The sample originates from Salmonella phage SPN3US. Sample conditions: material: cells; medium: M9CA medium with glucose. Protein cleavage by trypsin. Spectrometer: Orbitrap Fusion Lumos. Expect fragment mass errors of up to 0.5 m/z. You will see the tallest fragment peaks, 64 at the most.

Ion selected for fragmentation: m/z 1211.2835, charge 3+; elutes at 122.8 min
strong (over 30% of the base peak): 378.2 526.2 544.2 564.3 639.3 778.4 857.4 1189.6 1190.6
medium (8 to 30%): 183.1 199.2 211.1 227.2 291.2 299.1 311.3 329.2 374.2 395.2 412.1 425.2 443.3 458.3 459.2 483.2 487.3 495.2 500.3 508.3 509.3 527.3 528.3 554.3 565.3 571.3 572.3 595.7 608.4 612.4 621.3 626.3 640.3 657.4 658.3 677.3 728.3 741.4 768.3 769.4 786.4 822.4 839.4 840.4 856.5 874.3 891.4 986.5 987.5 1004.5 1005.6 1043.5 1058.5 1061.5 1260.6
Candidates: unidentified